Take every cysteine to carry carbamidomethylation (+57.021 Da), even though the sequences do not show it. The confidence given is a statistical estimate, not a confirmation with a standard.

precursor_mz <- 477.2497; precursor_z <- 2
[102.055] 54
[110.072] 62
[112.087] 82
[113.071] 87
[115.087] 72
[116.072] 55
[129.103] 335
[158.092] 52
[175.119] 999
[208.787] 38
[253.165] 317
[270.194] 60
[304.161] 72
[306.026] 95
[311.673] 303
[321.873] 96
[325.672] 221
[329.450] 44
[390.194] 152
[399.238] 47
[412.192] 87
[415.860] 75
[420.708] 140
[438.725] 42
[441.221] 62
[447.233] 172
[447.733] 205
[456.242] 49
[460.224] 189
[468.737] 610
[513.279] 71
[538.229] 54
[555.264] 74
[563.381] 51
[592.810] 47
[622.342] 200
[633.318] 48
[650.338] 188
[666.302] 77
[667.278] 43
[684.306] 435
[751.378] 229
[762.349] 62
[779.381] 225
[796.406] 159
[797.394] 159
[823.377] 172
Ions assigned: y1 +R (175.119); y2 +E (304.161); y3 +H (441.221); y4 +N (555.264); y5 +E (684.306); y6++ +R (420.708); b2 +IR (270.194); b3 +E (399.238); b4 +N (513.279); b5 +H (650.338); b5++ (325.672); b6 +E (779.381); b6++ (390.194); y1-NH3 (158.092); y5-H2O (666.302); y5-NH3 (667.278); y6-NH3 (823.377); y6-NH3++ (412.192); b2-NH3 (253.165); b6-NH3 (762.349); a5 (622.342); precursor-NH3++ (468.737); E immonium (102.055); H immonium (110.072); R-NH3 immonium (112.087)
Best candidate: IRENHER
Certainty: high, 99%
Elemental formula: C38H64N16O13; Calculated mass: 952.4839 Da; Precursor error: +1.0 ppm; Share of listed intensity explained: 64%; Cleavages seen: 6 of 6; Protein: Mannosyl-oligosaccharide 1,2-alpha-mannosidase IA (MAN1A1, P33908); Taxon: Homo sapiens; Precursor neutral mass: 952.485 Da; Residues whose order the peaks leave open: none

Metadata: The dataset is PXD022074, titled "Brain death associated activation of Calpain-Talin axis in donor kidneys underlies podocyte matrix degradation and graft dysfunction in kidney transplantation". Source species: Homo sapiens. Conditions of this sample: run type: fraction series; material: kidney cortex biopsy, pooled; fraction: gel slice 10. Protease used: trypsin. MS/MS acquired on Q Exactive HF.